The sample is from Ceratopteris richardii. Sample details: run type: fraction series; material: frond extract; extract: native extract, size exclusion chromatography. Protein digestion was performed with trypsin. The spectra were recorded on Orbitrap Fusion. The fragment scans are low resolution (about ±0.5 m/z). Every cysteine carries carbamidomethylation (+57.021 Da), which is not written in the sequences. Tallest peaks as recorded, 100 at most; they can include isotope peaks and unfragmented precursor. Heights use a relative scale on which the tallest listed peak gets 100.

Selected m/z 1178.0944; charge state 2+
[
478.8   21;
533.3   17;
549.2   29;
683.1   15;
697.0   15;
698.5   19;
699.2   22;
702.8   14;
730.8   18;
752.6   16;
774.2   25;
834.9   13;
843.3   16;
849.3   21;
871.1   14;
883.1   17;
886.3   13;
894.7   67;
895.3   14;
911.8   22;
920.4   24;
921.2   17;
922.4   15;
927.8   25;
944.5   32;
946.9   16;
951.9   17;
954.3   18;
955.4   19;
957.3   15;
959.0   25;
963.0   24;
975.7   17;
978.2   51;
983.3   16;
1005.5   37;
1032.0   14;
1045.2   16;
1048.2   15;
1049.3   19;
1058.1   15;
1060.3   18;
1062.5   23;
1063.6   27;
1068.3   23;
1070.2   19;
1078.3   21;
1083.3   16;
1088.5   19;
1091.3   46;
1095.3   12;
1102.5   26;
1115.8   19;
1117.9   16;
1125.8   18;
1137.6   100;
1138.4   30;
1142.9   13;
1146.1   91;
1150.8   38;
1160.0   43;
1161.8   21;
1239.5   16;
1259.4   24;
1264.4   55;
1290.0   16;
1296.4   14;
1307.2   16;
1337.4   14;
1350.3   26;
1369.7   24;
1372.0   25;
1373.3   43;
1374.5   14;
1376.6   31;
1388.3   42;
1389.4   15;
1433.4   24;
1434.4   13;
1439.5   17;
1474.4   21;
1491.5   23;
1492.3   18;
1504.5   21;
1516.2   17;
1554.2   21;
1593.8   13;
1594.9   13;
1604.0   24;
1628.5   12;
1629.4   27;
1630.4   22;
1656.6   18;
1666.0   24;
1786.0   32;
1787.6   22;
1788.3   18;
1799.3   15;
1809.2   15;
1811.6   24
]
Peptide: NIVLSTVHNIFVM[+15.9949]GDQYNFK [90%]
Molecular formula: C107H163N27O31S
Calculated mass: 2354.1729 Da
Share of listed intensity explained: 11%
Bond coverage: 7 of 19
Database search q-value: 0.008
Order taken from the database: N1-V7, F11-V12, G14-D15, Q16-K20
Annotation: y10 = 1264.4 | b9 = 978.2 | b10 = 1091.3 | y12 = 1491.5 | y5 = 699.2 | b15 = 1656.6 | b12 = 1337.4 | y7 = 871.1 | y13 = 1628.5